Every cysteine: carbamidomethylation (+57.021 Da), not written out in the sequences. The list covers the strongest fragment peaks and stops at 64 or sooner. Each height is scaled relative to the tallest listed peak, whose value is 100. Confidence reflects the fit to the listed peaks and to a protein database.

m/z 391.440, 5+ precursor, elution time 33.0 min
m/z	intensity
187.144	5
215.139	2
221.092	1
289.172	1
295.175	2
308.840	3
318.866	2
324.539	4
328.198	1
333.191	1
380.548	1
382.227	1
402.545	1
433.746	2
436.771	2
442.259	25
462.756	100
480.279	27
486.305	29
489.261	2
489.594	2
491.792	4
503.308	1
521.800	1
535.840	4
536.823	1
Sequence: IKQVRNSGVVKVQAIKW - 0.90
Backbone bonds with an ion: 5 of 16
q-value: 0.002
Protein match: Flagellar associated protein (CHLRE_02g077800v5, A0A2K3E0C1)
Residues: 685-701
Species: Chlamydomonas reinhardtii
Observed mass: 1952.164 Da
Order not fixed by the main ion series: I1-G8, K11-A14, K16-W17
Annotation:
187.144	5	?
215.139	2	?
221.092	1	?
289.172	1	?
295.175	2	b8+++
308.840	3	?
318.866	2	?
324.539	4	y8+++
328.198	1	b9+++
333.191	1	y2
380.548	1	?
382.227	1	?
402.545	1	?
433.746	2	b8-NH3++
436.771	2	y7++
442.259	25	b8++
462.756	100	?
480.279	27	?
486.305	29	y8++
489.261	2	?
489.594	2	?
491.792	4	b9++
503.308	1	b14+++
521.800	1	?
535.840	4	y9++
536.823	1	?

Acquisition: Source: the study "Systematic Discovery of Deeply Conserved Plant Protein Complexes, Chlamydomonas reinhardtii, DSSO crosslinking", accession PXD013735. Biological source: Chlamydomonas reinhardtii. Conditions of this sample: run type: fraction series; strain: UTEX 90; material: whole-cell native extract; treatment: DSSO crosslinking (0.5 mM, 1 hour); extract: size exclusion chromatography fraction of native extract; fraction: SEC fraction 6. Proteins were proteolysed with chymotrypsin. For these measurements the instrument was Orbitrap Fusion Lumos and fragmentation was done by CID.